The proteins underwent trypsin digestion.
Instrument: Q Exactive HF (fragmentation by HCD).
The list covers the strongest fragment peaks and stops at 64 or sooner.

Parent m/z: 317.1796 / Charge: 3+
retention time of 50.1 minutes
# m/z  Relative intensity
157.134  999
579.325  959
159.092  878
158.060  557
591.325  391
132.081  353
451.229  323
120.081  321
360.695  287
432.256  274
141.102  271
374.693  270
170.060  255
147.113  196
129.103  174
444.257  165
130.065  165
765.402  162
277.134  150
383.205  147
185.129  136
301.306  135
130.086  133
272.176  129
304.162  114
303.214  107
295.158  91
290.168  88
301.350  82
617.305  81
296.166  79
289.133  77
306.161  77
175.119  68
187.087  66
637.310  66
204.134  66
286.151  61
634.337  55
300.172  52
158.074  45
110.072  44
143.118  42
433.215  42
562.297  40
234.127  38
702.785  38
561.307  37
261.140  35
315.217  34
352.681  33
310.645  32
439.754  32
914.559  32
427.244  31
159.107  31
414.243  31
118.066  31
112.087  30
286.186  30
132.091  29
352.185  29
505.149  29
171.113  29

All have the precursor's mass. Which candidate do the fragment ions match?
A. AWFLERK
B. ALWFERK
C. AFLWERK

(B)

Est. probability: 0.99
Identified fragments: 112.087 (R-NH3 immonium); 120.081 (F immonium); 129.103 (y(1)-H2O); 130.086 (y(1)-NH3); 147.113 (y(1)); 157.134 (a(2)); 159.092 (W immonium); 185.129 (b(2)); 272.176 (LW-CO internal); 286.151 (ER internal); 286.186 (y(2)-NH3); 290.168 (y(4)^2); 300.172 (LW internal); 303.214 (y(2)); 374.693 (y(5)-NH3^2); 383.205 (y(5)^2); 414.243 (y(3)-H2O); 432.256 (y(3)); 439.754 (y(6)^2); 561.307 (y(4)-H2O); 562.297 (y(4)-NH3); 579.325 (y(4)); 765.402 (y(5))